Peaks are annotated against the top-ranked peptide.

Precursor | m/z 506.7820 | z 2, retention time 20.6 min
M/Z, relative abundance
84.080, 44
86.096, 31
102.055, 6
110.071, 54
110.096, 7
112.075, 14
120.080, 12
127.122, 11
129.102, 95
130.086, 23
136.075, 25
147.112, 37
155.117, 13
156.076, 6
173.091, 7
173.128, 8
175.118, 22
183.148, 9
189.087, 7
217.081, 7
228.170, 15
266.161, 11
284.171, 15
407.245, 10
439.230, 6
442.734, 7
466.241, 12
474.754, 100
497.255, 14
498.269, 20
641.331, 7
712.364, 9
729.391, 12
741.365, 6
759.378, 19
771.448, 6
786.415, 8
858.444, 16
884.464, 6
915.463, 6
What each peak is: 84.080 -> imm K-NH3, 102.055 -> imm E, 110.071 -> imm H, 120.080 -> imm F, 127.122 -> a1, 129.102 -> y1-H2O, 130.086 -> y1-NH3, 147.112 -> y1, 155.117 -> b1, 266.161 -> y2-H2O, 284.171 -> y2, 498.269 -> parent-NH3 2+, 641.331 -> b5-NH3, 712.364 -> b6-NH3, 729.391 -> b6, 741.365 -> y6-H2O, 759.378 -> y6, 858.444 -> y7
Call: [+26.0157]-KVEQFAHK
Estimated confidence: 0.85
Lower-ranked matches: -
Explained intensity: 55%; Bond coverage: 4 of 7; Residues the ladder does not order: E3-A6

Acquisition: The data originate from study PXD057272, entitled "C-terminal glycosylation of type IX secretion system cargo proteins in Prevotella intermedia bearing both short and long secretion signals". Material from Prevotella intermedia ATCC 25611 = DSM 20706 was analysed. enzyme=trypsin. The mass spectrometer used for acquisition was Orbitrap Fusion Lumos.